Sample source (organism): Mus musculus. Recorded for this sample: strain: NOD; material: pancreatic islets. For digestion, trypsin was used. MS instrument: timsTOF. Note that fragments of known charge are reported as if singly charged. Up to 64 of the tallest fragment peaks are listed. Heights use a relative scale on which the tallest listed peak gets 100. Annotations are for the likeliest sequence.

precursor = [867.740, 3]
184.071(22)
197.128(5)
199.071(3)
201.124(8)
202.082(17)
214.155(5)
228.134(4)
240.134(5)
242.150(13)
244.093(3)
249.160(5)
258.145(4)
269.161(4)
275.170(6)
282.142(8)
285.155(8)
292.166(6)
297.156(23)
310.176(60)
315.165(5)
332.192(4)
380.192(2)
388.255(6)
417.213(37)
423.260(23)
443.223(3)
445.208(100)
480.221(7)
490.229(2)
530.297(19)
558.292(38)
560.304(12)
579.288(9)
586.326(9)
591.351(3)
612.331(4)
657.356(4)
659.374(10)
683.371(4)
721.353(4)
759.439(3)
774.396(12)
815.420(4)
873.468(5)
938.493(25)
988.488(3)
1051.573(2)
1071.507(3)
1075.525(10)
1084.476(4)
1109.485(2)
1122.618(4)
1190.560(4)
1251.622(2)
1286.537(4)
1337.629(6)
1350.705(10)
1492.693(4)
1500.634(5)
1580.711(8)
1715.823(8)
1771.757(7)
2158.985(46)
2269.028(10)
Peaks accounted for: b2-H2O at 184.071 | b2 at 202.082 | y2-NH3 at 258.145 | y2 at 275.170 | b3-H2O at 297.156 | b3 at 315.165 | y3 at 388.255 | b4 at 443.223 | internal HVNE at 480.221 | internal VNEF at 490.229 | y5 at 560.304 | b6-H2O at 579.288 | y6 at 659.374 | y7 at 774.396 | y8 at 873.468 | y9 at 988.488 | y10 at 1075.525 | y11 at 1190.560 | y12 at 1337.629 | y14 at 1580.711 | y20 at 2158.985 | y21-H2O at 2269.028
Best hit: (cam)-GSLQPGTSHVNEFDSDVDVGDLQK, 0.75
Precursor neutral mass: 2600.198 Da